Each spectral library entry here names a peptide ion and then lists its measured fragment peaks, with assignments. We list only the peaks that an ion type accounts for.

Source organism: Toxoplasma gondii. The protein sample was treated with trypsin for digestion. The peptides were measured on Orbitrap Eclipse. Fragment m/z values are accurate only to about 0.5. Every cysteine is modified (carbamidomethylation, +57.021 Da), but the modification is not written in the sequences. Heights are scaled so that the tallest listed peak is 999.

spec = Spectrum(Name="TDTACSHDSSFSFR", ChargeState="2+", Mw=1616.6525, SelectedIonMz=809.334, data=[
    (110.11, 168, "imm(H)"),
    (175.09, 290, "y1"),
    (217.07, 281, "b2"),
    (318.15, 252, "b3"),
    (371.14, 361, "b4-18"),
    (409.25, 277, "y3"),
    (492.05, 381, "y8(2+)"),
    (535.36, 260, "y9(2+)"),
    (556.31, 135, "y4"),
    (615.36, 574, "y10(2+)"),
    (643.35, 153, "y5"),
    (651.08, 429, "y11(2+)"),
    (701.47, 999, "y12(2+)"),
    (730.44, 810, "y6"),
    (731.59, 243, "y6 iso1"),
    (759.18, 283, "y13(2+)"),
    (773.41, 183, "b7"),
    (800.29, 548, "precursor-18(2+)"),
    (845.44, 719, "y7"),
    (846.51, 176, "y7 iso1"),
    (888.43, 140, "b8"),
    (982.54, 612, "y8"),
    (983.66, 174, "y8 iso1"),
    (1069.55, 623, "y9"),
    (1070.50, 445, "y9 iso1"),
    (1229.61, 419, "y10"),
    (1230.65, 344, "y10 iso1"),
    (1300.77, 156, "y11")
])
Certainty: 0.99